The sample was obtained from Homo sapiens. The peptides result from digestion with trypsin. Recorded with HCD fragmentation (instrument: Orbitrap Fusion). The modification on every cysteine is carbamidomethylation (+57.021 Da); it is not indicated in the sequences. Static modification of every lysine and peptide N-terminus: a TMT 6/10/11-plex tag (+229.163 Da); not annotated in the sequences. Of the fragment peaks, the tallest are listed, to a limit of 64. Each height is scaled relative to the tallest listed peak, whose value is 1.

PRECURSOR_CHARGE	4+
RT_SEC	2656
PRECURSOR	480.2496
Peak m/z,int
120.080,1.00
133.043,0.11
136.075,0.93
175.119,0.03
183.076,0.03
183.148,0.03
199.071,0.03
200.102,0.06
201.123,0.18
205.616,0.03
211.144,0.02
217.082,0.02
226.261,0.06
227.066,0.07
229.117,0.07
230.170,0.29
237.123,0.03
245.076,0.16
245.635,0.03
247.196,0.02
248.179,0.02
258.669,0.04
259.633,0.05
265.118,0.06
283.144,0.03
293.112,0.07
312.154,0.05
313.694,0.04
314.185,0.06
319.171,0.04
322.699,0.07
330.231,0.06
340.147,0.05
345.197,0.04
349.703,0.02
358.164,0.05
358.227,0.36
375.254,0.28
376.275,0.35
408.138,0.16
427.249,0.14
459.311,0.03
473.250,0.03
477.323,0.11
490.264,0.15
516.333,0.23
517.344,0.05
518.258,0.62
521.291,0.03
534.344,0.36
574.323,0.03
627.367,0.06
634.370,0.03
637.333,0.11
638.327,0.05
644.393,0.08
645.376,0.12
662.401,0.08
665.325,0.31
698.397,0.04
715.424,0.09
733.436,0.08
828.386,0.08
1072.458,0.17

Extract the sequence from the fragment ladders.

The precursor ion (m/z 480.2496, charge 4+) has a neutral mass of 1916.969 Da.

y ions: C-terminus first, starting mass water plus a proton (19.018):
y1 376.275: +357.257 = K(+229.16)
y2 477.323: +101.048 = T
y3 534.344: +57.021 = G
y4 662.401: +128.057 = Q
y5 733.436: +71.035 = A
Delta (MH+ - last y): 1184.54 = an unread stretch

Reading the b ions from the N-terminus, with a proton (1.007) as the start:
b1 358.227: +357.220 = Q with the terminal +229.16
b2 518.258: +160.031 = C(+57.02)
b3 665.325: +147.067 = F
b4 828.386: +163.061 = Y
b6 1072.458: +244.072 = a mass that would fit D + E, or M(+15.99) + P

From b 1072.458, y 733.436 and the neutral mass: 113.09 = L/I

Result: QCFY<gap 244.072>LAQGTK, incomplete where a mass is shown. Read L as L or I.

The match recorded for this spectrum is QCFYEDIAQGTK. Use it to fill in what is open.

Gap 244.072 -> ED (244.070)
Total: 1916.971 Da calculated, 1916.969 Da from the precursor.

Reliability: secure
Labelled peaks:
y1 376.275
y2 477.323
y3 534.344
y4 662.401
y5 733.436
b1 358.227
b2 518.258
b3 665.325
b4 828.386
b6 1072.458
y2-18 459.311
y3-18 516.333
y3-18(2+) 258.669
y4-18 644.393
y4-17 645.376
y4-18(2+) 322.699
y5-18 715.424
a1 330.231
a2 490.264
a3 637.333
internal AQ 200.102
internal DI-28 201.123
internal ED-28 217.082
internal ED-18 227.066
internal DI 229.117
internal ED 245.076
internal YE-28 265.118
internal YE 293.112
internal YED 408.138
immonium F 120.080
immonium C(cam) 133.043
immonium Y 136.075
intact tag 230.170